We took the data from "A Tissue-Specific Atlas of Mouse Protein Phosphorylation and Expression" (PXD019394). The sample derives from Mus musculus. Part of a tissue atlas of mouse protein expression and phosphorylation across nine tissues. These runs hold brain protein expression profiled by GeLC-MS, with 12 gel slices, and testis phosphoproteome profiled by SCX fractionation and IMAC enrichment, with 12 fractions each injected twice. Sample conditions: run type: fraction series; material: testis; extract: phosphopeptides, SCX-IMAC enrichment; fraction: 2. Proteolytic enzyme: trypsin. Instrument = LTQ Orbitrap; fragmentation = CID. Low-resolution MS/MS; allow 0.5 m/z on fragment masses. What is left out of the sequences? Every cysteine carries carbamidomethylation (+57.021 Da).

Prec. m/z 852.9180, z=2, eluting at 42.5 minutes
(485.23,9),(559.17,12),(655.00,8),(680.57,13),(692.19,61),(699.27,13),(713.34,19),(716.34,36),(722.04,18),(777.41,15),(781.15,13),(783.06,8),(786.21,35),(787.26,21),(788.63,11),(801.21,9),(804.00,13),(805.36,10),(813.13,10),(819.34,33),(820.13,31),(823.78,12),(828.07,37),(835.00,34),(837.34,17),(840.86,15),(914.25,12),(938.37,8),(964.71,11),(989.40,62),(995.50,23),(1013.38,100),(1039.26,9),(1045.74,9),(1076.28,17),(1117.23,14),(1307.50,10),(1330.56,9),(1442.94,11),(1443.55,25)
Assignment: LGNLSGSSPTVSETLQD (secure, 99%)
Modified residues: none
Monoisotopic mass: 1703.8214 Da
Mass error: +0.0 ppm
Explained intensity: 47%
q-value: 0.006
Source protein: ENTH domain containing 1 (Enthd1, E9Q1Z2)
Neutral mass: 1703.821 Da
Residues whose order the peaks leave open: L1-L4, G6-S7, S12-T14, Q16-D17
Interpreted peaks: 1013.38 is b11, 989.40 is y9, 692.19 is y6, 716.34 is b8, 1443.55 is b15, 995.50 is b11-H2O, 1076.28 is y10, 699.27 is b8-NH3, 914.25 is b10, 813.13 is b9, 1307.50 is y13, 485.23 is b5, 1330.56 is b14